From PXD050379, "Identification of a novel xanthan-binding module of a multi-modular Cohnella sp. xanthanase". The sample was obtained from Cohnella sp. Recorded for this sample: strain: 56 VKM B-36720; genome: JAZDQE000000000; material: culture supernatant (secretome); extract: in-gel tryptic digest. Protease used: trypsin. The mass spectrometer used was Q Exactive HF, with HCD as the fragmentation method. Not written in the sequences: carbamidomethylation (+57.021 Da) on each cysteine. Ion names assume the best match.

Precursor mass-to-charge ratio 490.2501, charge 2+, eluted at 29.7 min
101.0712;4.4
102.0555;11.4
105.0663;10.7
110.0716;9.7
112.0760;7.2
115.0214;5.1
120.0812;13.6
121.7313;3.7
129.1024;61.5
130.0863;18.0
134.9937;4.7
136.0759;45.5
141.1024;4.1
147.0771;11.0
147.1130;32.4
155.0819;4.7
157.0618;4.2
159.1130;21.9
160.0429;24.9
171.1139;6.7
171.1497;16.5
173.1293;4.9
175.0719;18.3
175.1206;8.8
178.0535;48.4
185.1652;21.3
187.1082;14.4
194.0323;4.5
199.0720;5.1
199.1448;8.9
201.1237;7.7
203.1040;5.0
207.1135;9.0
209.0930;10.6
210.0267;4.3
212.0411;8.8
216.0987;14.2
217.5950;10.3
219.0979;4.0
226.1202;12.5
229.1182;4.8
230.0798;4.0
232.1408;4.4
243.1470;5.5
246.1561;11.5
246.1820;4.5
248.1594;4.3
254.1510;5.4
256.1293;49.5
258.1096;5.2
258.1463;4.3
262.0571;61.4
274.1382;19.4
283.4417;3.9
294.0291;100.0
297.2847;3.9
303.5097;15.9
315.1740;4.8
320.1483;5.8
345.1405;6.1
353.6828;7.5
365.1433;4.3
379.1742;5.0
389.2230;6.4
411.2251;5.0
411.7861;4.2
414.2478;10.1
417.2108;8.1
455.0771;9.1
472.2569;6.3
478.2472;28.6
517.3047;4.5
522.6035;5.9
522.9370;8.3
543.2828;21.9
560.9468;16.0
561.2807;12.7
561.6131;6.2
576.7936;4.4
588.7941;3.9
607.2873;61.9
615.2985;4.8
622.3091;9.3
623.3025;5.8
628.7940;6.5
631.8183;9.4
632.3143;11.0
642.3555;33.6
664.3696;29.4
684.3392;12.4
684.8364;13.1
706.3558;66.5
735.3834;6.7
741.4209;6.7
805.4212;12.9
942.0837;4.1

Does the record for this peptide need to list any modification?
Yes. Modification entry: oxidation on M7.

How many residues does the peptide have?
9 amino acid residues.

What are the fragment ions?
175.1206 y1 +R, 232.1408 y2 +G, 379.1742 y3 +M[Oxidation], 478.2472 y4 +V, 607.2873 y5 +E, 706.3558 y6 +V, 353.6828 y6^2, 805.4212 y7 +V, 175.0719 b2 +SS, 274.1382 b3 +V, 414.2478 y4-CH4SO, 642.3555 y6-CH4SO, 741.4209 y7-CH4SO, 157.0618 b2-H2O, 256.1293 b3-H2O, 147.0771 a2, 102.0555 E immonium

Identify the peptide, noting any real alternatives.
SSVVEVM[Oxidation]GR
Estimated probability: 0.99

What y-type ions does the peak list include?
y1, y2, y3, y4, y5, y6 and y7.

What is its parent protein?
ATP-dependent 6-phosphofructokinase (pfkA, A0A3D9KNY7, Cohnella phaseoli), residues 166 to 174; number of other genes with the same peptide: 1.

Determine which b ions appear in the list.
b2 and b3.